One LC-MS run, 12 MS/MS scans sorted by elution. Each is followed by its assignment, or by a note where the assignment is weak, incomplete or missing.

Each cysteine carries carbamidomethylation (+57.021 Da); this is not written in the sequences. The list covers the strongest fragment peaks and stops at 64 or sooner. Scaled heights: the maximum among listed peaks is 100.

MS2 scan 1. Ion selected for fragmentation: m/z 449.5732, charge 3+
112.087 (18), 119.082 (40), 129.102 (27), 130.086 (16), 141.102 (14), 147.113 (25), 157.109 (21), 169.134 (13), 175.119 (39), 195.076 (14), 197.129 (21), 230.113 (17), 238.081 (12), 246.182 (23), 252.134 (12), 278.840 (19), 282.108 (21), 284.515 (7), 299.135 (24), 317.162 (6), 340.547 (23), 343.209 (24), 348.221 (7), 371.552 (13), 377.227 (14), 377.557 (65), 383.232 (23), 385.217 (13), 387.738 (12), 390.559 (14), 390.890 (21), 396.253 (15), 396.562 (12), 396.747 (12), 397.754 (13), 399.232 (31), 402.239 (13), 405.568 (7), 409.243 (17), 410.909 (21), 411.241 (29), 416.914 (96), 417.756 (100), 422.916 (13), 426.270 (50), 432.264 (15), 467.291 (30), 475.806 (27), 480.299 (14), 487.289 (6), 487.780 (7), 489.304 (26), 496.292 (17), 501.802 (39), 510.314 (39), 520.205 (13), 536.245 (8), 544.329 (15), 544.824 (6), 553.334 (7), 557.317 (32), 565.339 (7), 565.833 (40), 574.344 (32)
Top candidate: TQS[Phospho]VPVRRPAR
Estimated confidence: near certain
Error: -0.2 ppm | Matched intensity: 36% | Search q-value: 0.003 | Species: Homo sapiens | Observed mass: 1345.698 Da
What each peak is: 112.087 -> immonium R-NH3; 157.109 -> y1-H2O; 175.119 -> y1; 230.113 -> b2; 299.135 -> b3-H3PO4; 343.209 -> y3; 416.914 -> precursor-H3PO4+++; 417.756 -> y7-NH3++; 426.270 -> y7++; 467.291 -> y8-NH3++; 475.806 -> y8++; 510.314 -> y9-H3PO4++; 574.344 -> y10-H3PO4++

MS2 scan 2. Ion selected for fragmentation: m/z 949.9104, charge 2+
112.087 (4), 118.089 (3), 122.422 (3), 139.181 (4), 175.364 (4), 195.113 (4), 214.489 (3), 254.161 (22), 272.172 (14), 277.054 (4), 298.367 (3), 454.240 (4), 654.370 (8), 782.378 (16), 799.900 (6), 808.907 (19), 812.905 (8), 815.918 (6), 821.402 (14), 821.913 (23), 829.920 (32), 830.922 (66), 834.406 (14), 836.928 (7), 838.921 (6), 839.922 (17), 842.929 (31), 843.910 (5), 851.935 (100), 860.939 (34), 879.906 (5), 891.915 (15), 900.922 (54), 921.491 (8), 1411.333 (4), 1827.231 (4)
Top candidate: RPAEATSS[Phospho]PTS[Phospho]PERPR
Estimated confidence: toss-up
Runners-up: RPAEATSS[Phospho]PT[Phospho]SPERPR (long shot); RPAEATS[Phospho]SPTS[Phospho]PERPR (long shot); RPAEAT[Phospho]SSPTS[Phospho]PERPR (long shot)
Localization is not certain.
Species: Homo sapiens | Observed mass: 1897.806 Da
What each peak is (top candidate): 112.087 -> immonium R-NH3; 254.161 -> b2; 272.172 -> y2; 454.240 -> b4; 654.370 -> y5; 782.378 -> b8-H3PO4; 900.922 -> precursor-H3PO4++; 921.491 -> y8-H3PO4

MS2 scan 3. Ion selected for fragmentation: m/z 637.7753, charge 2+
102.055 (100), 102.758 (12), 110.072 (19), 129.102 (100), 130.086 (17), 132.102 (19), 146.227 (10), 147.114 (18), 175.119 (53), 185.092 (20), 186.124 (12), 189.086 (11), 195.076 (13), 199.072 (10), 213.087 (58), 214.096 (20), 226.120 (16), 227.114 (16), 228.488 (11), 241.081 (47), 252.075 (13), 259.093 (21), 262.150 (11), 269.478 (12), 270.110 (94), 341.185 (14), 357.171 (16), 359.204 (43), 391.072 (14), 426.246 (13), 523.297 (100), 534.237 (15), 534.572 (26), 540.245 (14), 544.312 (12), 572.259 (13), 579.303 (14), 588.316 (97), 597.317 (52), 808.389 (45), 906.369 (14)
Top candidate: DPGVSES[Phospho]PPPGR
Estimated confidence: toss-up
Runners-up: DPGVS[Phospho]ESPPPGR (toss-up)
Localization is not certain.
Species: Homo sapiens | Observed mass: 1273.536 Da
What each peak is (top candidate): 102.055 -> immonium E; 175.119 -> y1; 185.092 -> a2; 195.076 -> b2-H2O; 213.087 -> b2; 270.110 -> b3; 341.185 -> internal-PGVS; 426.246 -> y4; 523.297 -> y5; 808.389 -> y8-H3PO4; 906.369 -> y8

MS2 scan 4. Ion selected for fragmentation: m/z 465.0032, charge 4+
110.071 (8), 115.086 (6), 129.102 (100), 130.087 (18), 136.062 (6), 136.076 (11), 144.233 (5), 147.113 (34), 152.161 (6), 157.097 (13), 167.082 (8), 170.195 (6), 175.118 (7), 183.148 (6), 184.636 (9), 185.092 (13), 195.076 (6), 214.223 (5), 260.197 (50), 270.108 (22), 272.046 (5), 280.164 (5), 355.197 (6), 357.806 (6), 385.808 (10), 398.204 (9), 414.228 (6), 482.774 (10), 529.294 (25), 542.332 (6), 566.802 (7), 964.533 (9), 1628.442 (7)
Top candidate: KKGVEPS[Phospho]PSPIKPGDIK
Estimated confidence: toss-up
Runners-up: KKGVEPSPS[Phospho]PIKPGDIK (toss-up)
Localization is not certain.
Species: Homo sapiens | Observed mass: 1855.984 Da
What each peak is (top candidate): 129.102 -> b2++; 130.087 -> y1-NH3; 147.113 -> y1; 157.097 -> internal-GV; 167.082 -> internal-PS-H2O; 185.092 -> internal-PS; 260.197 -> y2; 270.108 -> internal-PGD; 398.204 -> internal-KPGD; 529.294 -> y5; 542.332 -> b5

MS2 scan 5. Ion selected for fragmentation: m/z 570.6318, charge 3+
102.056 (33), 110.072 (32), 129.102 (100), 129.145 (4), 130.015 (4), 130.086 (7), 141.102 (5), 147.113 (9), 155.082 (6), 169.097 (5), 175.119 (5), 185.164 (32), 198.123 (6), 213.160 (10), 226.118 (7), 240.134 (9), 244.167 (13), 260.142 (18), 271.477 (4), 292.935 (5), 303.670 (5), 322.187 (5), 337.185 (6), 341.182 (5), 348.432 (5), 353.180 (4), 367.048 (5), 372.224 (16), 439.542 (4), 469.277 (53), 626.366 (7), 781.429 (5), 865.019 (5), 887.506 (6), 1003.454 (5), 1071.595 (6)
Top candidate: VLMKS[Phospho]PSPALHPPQK
Estimated confidence: very likely
Runners-up: VLMKSPS[Phospho]PALHPPQK (long shot)
Localization is not certain.
Error: +0.0 ppm | Matched intensity: 62% | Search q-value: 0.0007 | Species: Homo sapiens | Observed mass: 1708.874 Da
What each peak is (top candidate): 110.072 -> immonium H; 129.102 -> y1-H2O; 130.086 -> y1-NH3; 147.113 -> y1; 185.164 -> a2; 213.160 -> b2; 303.670 -> y5++; 322.187 -> internal-ALH; 353.180 -> internal-PSPA; 372.224 -> y3; 469.277 -> y4; 887.506 -> y8; 1071.595 -> y10

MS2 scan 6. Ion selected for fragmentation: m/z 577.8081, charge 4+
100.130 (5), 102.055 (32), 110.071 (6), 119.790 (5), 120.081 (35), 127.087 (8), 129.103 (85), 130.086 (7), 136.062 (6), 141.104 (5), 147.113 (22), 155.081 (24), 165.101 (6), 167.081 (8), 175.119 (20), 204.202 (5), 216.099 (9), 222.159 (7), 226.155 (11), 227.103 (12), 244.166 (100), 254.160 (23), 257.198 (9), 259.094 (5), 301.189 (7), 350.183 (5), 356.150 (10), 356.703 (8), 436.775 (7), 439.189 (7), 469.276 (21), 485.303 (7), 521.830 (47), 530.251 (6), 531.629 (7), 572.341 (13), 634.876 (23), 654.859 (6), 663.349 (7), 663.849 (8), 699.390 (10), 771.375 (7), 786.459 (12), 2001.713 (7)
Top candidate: KKPRPPPALGPEETS[Phospho]ASAGLPK
Estimated confidence: likely
Runners-up: KKPRPPPALGPEET[Phospho]SASAGLPK (long shot)
Localization is not certain.
Species: Homo sapiens | Observed mass: 2307.203 Da
What each peak is (top candidate): 102.055 -> immonium E; 127.087 -> internal-GP-CO; 129.103 -> b2++; 130.086 -> y1-NH3; 147.113 -> y1; 155.081 -> internal-GP; 216.099 -> internal-SAG; 226.155 -> y2-H2O; 227.103 -> internal-PE; 244.166 -> y2; 254.160 -> internal-PR; 257.198 -> b2; 259.094 -> internal-EE; 356.703 -> y8-H3PO4++; 436.775 -> b8++; 485.303 -> y5; 521.830 -> b10++; 572.341 -> y6; 634.876 -> b12++; 699.390 -> b13++

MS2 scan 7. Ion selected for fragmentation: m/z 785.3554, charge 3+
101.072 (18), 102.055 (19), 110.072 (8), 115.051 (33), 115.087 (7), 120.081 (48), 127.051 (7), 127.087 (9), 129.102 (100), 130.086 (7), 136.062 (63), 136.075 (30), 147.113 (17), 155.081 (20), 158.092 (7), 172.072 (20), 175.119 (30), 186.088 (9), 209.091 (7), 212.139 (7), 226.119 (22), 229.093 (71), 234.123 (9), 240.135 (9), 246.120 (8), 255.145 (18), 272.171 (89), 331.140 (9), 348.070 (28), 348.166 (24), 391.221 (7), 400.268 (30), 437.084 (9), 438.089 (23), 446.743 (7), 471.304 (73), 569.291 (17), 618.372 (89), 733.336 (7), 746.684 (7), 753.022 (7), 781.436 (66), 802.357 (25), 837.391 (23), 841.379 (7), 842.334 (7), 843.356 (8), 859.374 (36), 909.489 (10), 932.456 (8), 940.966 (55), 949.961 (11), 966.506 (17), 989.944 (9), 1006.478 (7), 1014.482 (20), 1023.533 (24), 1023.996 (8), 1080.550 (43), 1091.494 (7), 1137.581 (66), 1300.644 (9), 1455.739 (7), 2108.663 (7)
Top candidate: GGNFGGRSS[Phospho]GPYGGGGQYFAKPR
Estimated confidence: very likely
Runners-up: GGNFGGRS[Phospho]SGPYGGGGQYFAKPR (long shot)
Localization is not certain.
Error: +2.3 ppm | Matched intensity: 67% | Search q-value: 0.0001 | Species: Homo sapiens | Observed mass: 2353.044 Da
What each peak is (top candidate): 101.072 -> immonium Q; 115.051 -> b2; 120.081 -> immonium F; 127.087 -> internal-GP-CO; 136.075 -> immonium Y; 155.081 -> internal-GP; 158.092 -> y1-NH3; 172.072 -> internal-GN; 175.119 -> y1; 186.088 -> internal-GQ; 229.093 -> b3; 255.145 -> y2-NH3; 272.171 -> y2; 391.221 -> y6++; 400.268 -> y3; 446.743 -> y7-NH3++; 471.304 -> y4; 569.291 -> y11++; 618.372 -> y5; 733.336 -> b8; 781.436 -> y6; 802.357 -> b9-H3PO4; 859.374 -> b10-H3PO4; 909.489 -> y7; 940.966 -> y19-H3PO4++; 966.506 -> y8; 989.944 -> y19++; 1014.482 -> y20-H3PO4++; 1023.533 -> y9; 1080.550 -> y10; 1137.581 -> y11; 1300.644 -> y12

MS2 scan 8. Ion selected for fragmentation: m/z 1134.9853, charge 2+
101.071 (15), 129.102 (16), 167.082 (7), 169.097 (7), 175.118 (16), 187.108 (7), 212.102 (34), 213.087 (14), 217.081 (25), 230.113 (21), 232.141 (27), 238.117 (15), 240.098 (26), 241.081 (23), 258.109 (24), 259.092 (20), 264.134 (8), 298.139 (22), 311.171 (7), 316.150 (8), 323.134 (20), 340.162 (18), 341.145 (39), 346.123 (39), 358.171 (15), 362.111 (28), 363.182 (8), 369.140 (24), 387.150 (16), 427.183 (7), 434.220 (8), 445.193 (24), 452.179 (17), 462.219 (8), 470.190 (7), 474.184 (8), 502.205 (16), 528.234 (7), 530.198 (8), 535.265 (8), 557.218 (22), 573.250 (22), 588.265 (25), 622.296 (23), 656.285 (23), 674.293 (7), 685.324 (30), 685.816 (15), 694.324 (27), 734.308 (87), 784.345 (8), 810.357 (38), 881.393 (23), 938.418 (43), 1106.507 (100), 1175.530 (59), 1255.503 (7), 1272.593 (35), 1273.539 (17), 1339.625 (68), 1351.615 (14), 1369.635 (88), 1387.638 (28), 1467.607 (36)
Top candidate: VSEEQTQPPS[Phospho]PAGAGMSTAMGR
Estimated confidence: near certain
Error: +0.4 ppm | Matched intensity: 75% | Species: Homo sapiens | Observed mass: 2267.956 Da
What each peak is: 101.071 -> immonium Q; 169.097 -> b2-H2O; 175.118 -> y1; 187.108 -> b2; 212.102 -> internal-QT-H2O; 217.081 -> internal-SE; 230.113 -> internal-QT; 232.141 -> y2; 240.098 -> internal-EQ-H2O; 241.081 -> internal-EE-H2O; 258.109 -> internal-EQ; 259.092 -> internal-EE; 298.139 -> b3-H2O; 316.150 -> b3; 340.162 -> internal-QTQ-H2O; 346.123 -> internal-SEE; 358.171 -> internal-QTQ; 362.111 -> internal-PPS[Phospho]; 363.182 -> y3; 369.140 -> internal-EEQ-H2O; 387.150 -> internal-EEQ; 427.183 -> b4-H2O; 434.220 -> y4; 445.193 -> b4; 474.184 -> internal-SEEQ; 530.198 -> internal-PPS[Phospho]PA; 535.265 -> y5; 573.250 -> b5; 588.265 -> y13-H3PO4++; 622.296 -> y6; 656.285 -> b6-H2O; 674.293 -> b6; 685.324 -> y15-H3PO4++; 734.308 -> y15++; 784.345 -> b7-H2O; 810.357 -> y8; 881.393 -> y9; 938.418 -> y10; 1106.507 -> y12; 1175.530 -> y13-H3PO4; 1255.503 -> y13-H2O; 1272.593 -> y14-H3PO4; 1369.635 -> y15-H3PO4; 1467.607 -> y15

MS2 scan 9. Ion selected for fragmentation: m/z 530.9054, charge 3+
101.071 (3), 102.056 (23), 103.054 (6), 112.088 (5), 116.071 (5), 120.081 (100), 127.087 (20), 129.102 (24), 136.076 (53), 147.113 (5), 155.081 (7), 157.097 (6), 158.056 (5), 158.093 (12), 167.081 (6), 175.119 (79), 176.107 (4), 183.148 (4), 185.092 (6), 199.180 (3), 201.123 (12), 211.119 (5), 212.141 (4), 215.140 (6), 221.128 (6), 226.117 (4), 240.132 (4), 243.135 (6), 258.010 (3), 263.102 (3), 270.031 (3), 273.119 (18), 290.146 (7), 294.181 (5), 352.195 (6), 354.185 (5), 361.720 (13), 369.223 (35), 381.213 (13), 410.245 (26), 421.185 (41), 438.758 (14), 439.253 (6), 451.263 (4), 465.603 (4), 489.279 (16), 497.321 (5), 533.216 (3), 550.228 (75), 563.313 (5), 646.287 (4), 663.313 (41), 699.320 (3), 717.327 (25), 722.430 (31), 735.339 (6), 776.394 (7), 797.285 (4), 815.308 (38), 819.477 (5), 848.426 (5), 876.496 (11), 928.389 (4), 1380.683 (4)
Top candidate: ARS[Phospho]GTFDLLEMDR
Estimated confidence: very likely
Runners-up: ARSGT[Phospho]FDLLEMDR (long shot)
Localization is not certain.
Error: +2.2 ppm | Matched intensity: 55% | Species: Homo sapiens | Observed mass: 1589.694 Da
What each peak is (top candidate): 102.056 -> immonium E; 112.088 -> immonium R-NH3; 120.081 -> immonium F; 158.093 -> y1-NH3; 175.119 -> y1; 211.119 -> b2-NH3; 215.140 -> internal-LE-CO; 243.135 -> internal-LE; 263.102 -> internal-FD; 273.119 -> y2-NH3; 290.146 -> y2; 354.185 -> b4-H3PO4; 421.185 -> y3; 550.228 -> y4; 646.287 -> y5-NH3; 663.313 -> y5; 717.327 -> b7-H3PO4; 776.394 -> y6; 815.308 -> b7; 928.389 -> b8

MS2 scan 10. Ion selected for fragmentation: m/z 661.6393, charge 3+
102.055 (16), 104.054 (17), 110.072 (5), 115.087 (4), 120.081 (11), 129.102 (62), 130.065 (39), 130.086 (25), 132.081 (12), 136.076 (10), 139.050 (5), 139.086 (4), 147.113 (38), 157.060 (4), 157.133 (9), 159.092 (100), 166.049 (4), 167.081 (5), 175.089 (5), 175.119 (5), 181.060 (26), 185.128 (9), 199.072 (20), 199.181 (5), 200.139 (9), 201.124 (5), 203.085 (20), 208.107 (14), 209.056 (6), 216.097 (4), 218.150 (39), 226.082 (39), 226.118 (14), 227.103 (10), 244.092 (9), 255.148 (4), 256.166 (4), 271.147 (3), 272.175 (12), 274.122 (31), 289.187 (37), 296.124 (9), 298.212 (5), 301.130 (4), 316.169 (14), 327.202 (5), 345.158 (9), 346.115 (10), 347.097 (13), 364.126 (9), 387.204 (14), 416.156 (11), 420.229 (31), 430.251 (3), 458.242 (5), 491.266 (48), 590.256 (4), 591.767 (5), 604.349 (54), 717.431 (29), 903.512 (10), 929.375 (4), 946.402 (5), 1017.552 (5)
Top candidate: ENSS[Phospho]PENKNWLLAMAAK
Estimated confidence: likely
Runners-up: ENS[Phospho]SPENKNWLLAMAAK (long shot)
Localization is not certain.
Species: Homo sapiens | Observed mass: 1981.896 Da
What each peak is (top candidate): 102.055 -> a1; 104.054 -> immonium M; 129.102 -> y1-H2O; 130.086 -> y1-NH3; 147.113 -> y1; 157.133 -> internal-LA-CO; 159.092 -> immonium W; 175.089 -> internal-AM-CO; 185.128 -> internal-LA; 200.139 -> y2-H2O; 201.124 -> y2-NH3; 203.085 -> internal-AM; 216.097 -> a2; 218.150 -> y2; 226.082 -> b2-H2O; 227.103 -> internal-PE; 244.092 -> b2; 274.122 -> internal-AMA; 289.187 -> y3; 298.212 -> internal-LLA; 301.130 -> internal-NW; 316.169 -> internal-LAM; 345.158 -> internal-AMAA; 387.204 -> internal-LAMA; 420.229 -> y4; 491.266 -> y5; 604.349 -> y6; 717.431 -> y7; 903.512 -> y8; 1017.552 -> y9

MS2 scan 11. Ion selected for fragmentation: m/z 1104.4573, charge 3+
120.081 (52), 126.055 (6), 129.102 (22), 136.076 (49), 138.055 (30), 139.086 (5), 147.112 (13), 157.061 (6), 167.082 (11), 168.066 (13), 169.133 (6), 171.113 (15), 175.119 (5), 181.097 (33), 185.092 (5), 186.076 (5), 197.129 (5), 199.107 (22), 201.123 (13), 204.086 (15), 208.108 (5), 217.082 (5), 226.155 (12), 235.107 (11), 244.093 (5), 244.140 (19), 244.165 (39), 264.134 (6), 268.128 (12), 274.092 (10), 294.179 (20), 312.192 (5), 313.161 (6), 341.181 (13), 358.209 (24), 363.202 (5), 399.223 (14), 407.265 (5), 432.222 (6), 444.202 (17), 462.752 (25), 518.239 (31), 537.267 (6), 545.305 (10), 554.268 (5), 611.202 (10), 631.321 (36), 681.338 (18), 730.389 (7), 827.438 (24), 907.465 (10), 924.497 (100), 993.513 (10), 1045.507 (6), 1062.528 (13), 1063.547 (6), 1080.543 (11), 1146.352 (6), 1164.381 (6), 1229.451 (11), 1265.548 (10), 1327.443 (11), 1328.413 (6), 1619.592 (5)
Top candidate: RSS[Phospho]MSSCGSSGYFSSSPTLSSS[Phospho]PPVLCNPK
Estimated confidence: toss-up
Runners-up: RS[Phospho]SMSSCGSSGYFSSSPTLSSS[Phospho]PPVLCNPK (long shot); RSS[Phospho]MSSCGSSGYFSSSPTLSS[Phospho]SPPVLCNPK (long shot); RSS[Phospho]MSSCGSSGYFSSSPTLS[Phospho]SSPPVLCNPK (long shot)
Localization is not certain.
Observed mass: 3310.350 Da
What each peak is (top candidate): 120.081 -> immonium F; 129.102 -> y1-H2O; 136.076 -> immonium Y; 147.112 -> y1; 167.082 -> internal-SP-H2O; 169.133 -> internal-PV-CO; 171.113 -> internal-PT-CO; 181.097 -> internal-PT-H2O; 185.092 -> internal-SP; 197.129 -> internal-PV; 199.107 -> internal-PT; 201.123 -> internal-LS; 226.155 -> y2-H2O; 235.107 -> internal-FS; 244.140 -> b2; 244.165 -> y2; 294.179 -> internal-PPV; 312.192 -> internal-PTL; 313.161 -> b3-H3PO4; 341.181 -> y3-NH3; 358.209 -> y3; 399.223 -> internal-SPTL; 407.265 -> internal-PPVL; 444.202 -> b4-H3PO4; 462.752 -> y8++; 518.239 -> y4; 611.202 -> b5-H2O; 631.321 -> y5; 681.338 -> internal-PPVLCN; 730.389 -> y6; 827.438 -> y7; 907.465 -> y8-NH3; 924.497 -> y8; 993.513 -> y9-H3PO4; 1080.543 -> y10-H3PO4; 1164.381 -> b11; 1265.548 -> y11; 1327.443 -> b12

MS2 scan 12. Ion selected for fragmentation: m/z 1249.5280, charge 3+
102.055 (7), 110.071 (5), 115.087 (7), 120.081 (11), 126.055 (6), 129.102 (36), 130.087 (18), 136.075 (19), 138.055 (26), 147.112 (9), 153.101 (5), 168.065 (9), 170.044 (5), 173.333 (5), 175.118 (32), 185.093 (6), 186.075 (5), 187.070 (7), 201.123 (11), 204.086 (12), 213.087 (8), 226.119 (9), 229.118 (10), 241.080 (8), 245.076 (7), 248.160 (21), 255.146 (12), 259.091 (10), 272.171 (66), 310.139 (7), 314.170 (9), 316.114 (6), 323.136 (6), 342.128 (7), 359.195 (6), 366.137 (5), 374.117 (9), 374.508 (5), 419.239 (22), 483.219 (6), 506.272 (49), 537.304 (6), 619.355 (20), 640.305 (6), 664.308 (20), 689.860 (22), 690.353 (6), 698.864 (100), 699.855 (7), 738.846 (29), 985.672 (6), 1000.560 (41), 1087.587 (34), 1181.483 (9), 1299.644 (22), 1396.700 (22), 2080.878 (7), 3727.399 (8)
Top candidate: AEDEECENDGVGGNLLCSY[Phospho]GTPPDSPGNLLSFPR
Estimated confidence: toss-up
Runners-up: AEDEECENDGVGGNLLCS[Phospho]YGTPPDSPGNLLSFPR (long shot); AEDEECENDGVGGNLLCSYGT[Phospho]PPDSPGNLLSFPR (long shot)
Localization is not certain.
Species: Homo sapiens | Observed mass: 3745.562 Da
What each peak is (top candidate): 102.055 -> immonium E; 120.081 -> immonium F; 136.075 -> immonium Y; 175.118 -> y1; 185.093 -> internal-SP; 201.123 -> internal-LS; 213.087 -> internal-PD; 241.080 -> internal-EE-H2O; 245.076 -> internal-ED; 255.146 -> y2-NH3; 259.091 -> internal-EE; 272.171 -> y2; 310.139 -> internal-PPD; 316.114 -> b3; 374.117 -> internal-EDE; 419.239 -> y3; 506.272 -> y4; 619.355 -> y5; 689.860 -> y13-H2O++; 690.353 -> y13-NH3++; 698.864 -> y13++; 1000.560 -> y9; 1087.587 -> y10

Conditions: Taxonomy: Homo sapiens. The enzyme used for digestion was trypsin. Data were collected with HCD fragmentation on Q Exactive Plus.